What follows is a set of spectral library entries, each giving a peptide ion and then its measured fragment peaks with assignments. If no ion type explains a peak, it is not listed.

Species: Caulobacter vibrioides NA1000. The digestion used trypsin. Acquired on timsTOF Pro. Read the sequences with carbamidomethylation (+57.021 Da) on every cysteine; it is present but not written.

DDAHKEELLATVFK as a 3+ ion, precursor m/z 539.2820
231.059 6 b2
254.149 4 int. ATV-18
266.162 3 int. HK
268.165 4 int. LAT-18
272.158 2 int. ATV
276.171 5 y2-18
277.153 2 y2-17
286.176 4 int. LAT
294.180 30 y2
330.706 4 y6-18^2
393.250 11 y3
404.169 3 b7-18^2
411.164 5 a4
439.159 12 b4
466.243 3 int. AHKE
494.297 37 y4
517.248 3 b9-18^2
526.259 11 b9^2
533.280 7 prec-18^3
547.321 7 y5-18
565.335 78 y5
567.253 13 b5
657.870 7 y11^2
660.406 3 y6-18
668.297 2 a6
678.418 52 y6
693.391 3 y12^2
696.294 11 b6
791.500 10 y7
797.340 9 a7
807.326 8 b7-18
825.337 39 b7
910.428 47 a8
920.414 8 b8-18
938.422 53 b8
1049.590 3 y9
1122.544 5 b10
1314.742 17 y11
1367.767 6 y12-18
1385.781 23 y12
1500.814 7 y13
1615.840 100 prec
Probability: 99%

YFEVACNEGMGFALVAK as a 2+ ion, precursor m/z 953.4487
218.154 5 y2
283.143 46 a2
311.136 23 b2
404.125 5 int. CNE
412.190 6 a3
430.297 7 y4
440.181 100 b3
475.161 15 int. ACNE
501.342 16 y5
511.254 32 a4
539.251 36 b4
582.295 15 a5
610.284 31 b5
648.406 6 y6
675.333 5 y13-18^2
684.330 5 y13^2
705.426 29 y7
770.314 21 b6
798.373 16 y15^2
836.468 8 y8
867.333 7 b7-17
893.490 28 y9
944.933 6 prec-17^2
1022.531 15 y10
1136.578 36 y11
1296.607 16 y12
1297.611 22 y12+i
1367.643 22 y13
1577.747 15 y15-18
1905.884 55 prec
Probability: 99%

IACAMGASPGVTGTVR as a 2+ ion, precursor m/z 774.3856
254.149 17 int. PGV
317.164 4 a3
345.158 30 b3
363.114 5 int. CAM
416.197 47 b4
432.251 8 y4
434.151 4 int. ACAM
533.303 23 y5
547.239 32 b5
604.261 22 b6
632.375 4 y6
657.274 4 b7-18
673.822 7 y14-17^2
675.299 23 b7
682.331 16 y14^2
744.302 4 b8-18
762.324 15 b8
765.391 4 prec-18^2
786.444 90 y8
873.482 51 y9
944.516 5 y10
1001.542 52 y11
1132.571 11 y12
1203.620 6 y13
1274.588 4 b14
1547.762 100 prec
Probability: 99%

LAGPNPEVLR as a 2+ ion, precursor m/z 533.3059
288.200 3 y2
307.191 5 y5^2
387.274 8 y3
404.217 3 y7-17^2
432.727 3 y8-17^2
516.319 11 y4
613.366 100 y5
727.409 27 y6
824.460 32 y7
881.482 43 y8
952.522 28 y9
1065.604 14 prec
Probability: 99%

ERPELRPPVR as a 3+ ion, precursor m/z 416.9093
268.140 5 b2-18
286.152 4 b2
366.177 7 b3-17
369.250 7 y6^2
371.241 26 y3
391.218 5 b6^2
411.242 8 prec-17^3
433.764 12 y7^2
451.264 7 y4-17
468.292 100 y4
484.250 22 a4
494.244 4 b4-18
495.219 5 b4-17
496.286 12 int. RPEL
512.249 10 b4
607.379 3 y5-17
849.491 5 y7-17
878.473 12 b7
963.575 49 y8
Probability: 99%